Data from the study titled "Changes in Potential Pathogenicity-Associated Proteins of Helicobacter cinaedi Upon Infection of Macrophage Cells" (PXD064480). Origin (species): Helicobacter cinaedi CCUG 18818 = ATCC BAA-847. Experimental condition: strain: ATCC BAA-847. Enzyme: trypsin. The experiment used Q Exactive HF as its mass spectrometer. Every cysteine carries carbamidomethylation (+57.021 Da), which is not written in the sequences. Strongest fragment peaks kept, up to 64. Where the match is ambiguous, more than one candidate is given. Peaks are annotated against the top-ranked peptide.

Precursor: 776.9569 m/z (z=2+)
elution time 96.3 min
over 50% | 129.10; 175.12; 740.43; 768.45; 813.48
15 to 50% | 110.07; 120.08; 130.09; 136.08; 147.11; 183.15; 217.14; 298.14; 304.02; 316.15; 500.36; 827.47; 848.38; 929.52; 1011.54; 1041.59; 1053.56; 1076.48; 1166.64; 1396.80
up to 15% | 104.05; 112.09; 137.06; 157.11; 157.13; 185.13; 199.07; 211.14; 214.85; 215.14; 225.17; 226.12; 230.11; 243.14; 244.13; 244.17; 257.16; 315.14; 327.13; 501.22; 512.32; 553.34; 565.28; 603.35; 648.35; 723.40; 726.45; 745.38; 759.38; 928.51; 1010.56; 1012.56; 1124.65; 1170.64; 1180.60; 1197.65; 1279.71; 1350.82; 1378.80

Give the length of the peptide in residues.
13 residues.

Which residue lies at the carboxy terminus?
Arginine, i.e. R.

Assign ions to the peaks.
y7 (813.48), parent-NH3++ (768.45), b6 (740.43), y1 (175.12), b9 (1053.56), y4 (500.36), int. LDS-H2O (298.14), int. LDS (316.15), b7 (827.47), y9 (1041.59), y12 (1396.80), b10 (1166.64), b6-NH3 (723.40), b11 (1279.71), b4 (512.32), y8 (928.51), b12 (1378.80), y1-H2O (157.11), y6 (726.45), y2-NH3 (257.16), y10 (1170.64), int. IE-CO (215.14), int. IE (243.14), immonium R-NH3 (112.09)

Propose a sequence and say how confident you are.
- RLIELDSPEIIVR | almost certain

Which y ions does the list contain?
y1, y4, y6, y7, y8, y9, y10 and y12.